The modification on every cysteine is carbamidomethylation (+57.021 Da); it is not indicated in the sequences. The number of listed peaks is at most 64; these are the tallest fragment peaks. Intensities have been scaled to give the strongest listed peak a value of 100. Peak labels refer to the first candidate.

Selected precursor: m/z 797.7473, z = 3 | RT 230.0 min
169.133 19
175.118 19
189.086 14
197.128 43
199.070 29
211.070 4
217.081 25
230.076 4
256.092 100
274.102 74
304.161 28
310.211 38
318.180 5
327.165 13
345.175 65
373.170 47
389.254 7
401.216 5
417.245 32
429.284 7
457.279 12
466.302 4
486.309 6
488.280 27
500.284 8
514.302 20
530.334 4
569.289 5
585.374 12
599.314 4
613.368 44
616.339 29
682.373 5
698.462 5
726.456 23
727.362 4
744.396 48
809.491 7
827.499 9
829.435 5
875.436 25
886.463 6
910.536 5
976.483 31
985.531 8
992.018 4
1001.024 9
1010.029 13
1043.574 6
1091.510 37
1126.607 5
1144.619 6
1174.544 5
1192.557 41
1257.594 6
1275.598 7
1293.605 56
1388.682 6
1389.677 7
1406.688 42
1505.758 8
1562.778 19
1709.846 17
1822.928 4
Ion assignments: {"y1": 175.12, "y2": 304.16, "y3": 417.25, "y4": 488.28, "y5": 616.34, "y6": 744.40, "y7": 875.44, "y8": 976.48, "y9": 1091.51, "y10": 1192.56, "y11": 1293.61, "y12": 1406.69, "y13": 1505.76, "y14": 1562.78, "y15": 1709.85, "y16": 1822.93, "y18^2": 1010.03, "b2": 217.08, "b3": 274.10, "b4": 373.17, "b6": 569.29, "b7": 682.37, "b8": 829.44, "b9": 886.46, "b10": 985.53, "y5-NH3": 599.31, "y10-H2O": 1174.54, "y11-H2O": 1275.60, "y12-H2O": 1388.68, "y18-H2O^2": 1001.02, "b2-H2O": 199.07, "b3-H2O": 256.09, "a2": 189.09, "a4": 345.18, "internal VP-CO": 169.13, "internal VP": 197.13, "internal PVI": 310.21, "internal IFG": 318.18, "internal PVIF": 457.28, "internal PVIFG": 514.30, "internal PVIFGV": 613.37, "y12-H2O iso1": 1389.68}
ID: DTGVPVIFGVLTTDTMQQALER
Posterior probability: 75%
Close rivals: ESGVPVIFGVLTTDTMQQALER 25%
The evidence is split between these peptides.
Neutral mass: 2390.220 Da

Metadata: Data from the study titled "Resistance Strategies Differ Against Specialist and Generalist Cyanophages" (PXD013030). Experimental condition: organism: Synechococcus; treatment: cyanophage infection. Protein digestion was performed with trypsin. Instrument: Q Exactive, HCD.